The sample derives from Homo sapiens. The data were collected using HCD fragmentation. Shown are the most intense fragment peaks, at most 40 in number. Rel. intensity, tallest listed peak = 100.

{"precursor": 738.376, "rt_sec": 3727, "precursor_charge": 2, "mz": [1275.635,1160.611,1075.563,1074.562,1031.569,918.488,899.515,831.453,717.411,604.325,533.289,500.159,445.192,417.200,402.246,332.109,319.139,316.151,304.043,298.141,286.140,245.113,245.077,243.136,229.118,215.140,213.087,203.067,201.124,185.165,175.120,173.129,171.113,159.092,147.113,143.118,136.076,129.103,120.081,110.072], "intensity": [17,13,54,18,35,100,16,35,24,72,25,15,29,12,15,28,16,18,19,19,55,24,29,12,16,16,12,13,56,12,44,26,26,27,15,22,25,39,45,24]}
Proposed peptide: LSDELSNIAMQVR, strong
Formula: C61H106N18O22S | Intensity explained: 57% | Protein: All trans-polyprenyl-diphosphate synthase PDSS2 (PDSS2, Q86YH6) | Residues: 73-85 | Taxon: Homo sapiens
Peaks accounted for:
175.12	y1
402.25	y3
533.29	y4
604.33	y5
717.41	y6
831.45	y7
918.49	y8
1031.57	y9
1160.61	y10
1275.64	y11
201.12	b2
316.15	b3
445.19	b4
298.14	b3-H2O
173.13	a2
417.20	a4
203.07	internal SD
215.14	internal EL-CO
243.14	internal EL
245.08	internal DE
332.11	internal SDE